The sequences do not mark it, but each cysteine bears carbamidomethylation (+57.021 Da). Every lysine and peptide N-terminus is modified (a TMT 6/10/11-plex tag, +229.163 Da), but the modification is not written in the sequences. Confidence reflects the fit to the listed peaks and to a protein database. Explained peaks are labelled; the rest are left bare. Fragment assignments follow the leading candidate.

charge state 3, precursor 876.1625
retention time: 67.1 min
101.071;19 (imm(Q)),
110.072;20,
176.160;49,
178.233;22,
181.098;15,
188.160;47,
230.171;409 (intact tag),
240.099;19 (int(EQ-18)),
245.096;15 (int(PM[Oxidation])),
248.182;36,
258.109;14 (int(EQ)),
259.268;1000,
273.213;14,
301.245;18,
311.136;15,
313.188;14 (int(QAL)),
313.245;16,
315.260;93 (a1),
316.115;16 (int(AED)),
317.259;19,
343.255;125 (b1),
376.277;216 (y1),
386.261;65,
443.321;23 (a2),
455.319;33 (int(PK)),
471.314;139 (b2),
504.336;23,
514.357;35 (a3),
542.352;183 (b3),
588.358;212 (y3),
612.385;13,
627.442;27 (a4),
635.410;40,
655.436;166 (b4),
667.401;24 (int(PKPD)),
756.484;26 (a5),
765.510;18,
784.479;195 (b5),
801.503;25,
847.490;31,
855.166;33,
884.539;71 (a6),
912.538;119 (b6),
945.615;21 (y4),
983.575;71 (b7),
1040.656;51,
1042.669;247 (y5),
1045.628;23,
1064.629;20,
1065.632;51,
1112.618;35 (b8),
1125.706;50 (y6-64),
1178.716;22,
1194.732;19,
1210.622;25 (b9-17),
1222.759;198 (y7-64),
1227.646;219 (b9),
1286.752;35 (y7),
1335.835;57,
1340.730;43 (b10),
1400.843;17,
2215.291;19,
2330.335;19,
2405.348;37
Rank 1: LQALEQAEDLPM[Oxidation]PKPDK (prob. 99%)
Modifications: oxidation on M12
Elemental formula: C108[13C]12H199N24[15N]3O35S
Intensity explained: 63%
Bonds covered: 14 of 16
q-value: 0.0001
Protein's organism: Bacillus subtilis
Precursor neutral mass: 2625.466 Da

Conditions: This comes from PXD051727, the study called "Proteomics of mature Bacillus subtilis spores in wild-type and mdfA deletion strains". The biological source of the sample is Bacillus subtilis PY79. Cleaved with trypsin. Run on Orbitrap Fusion.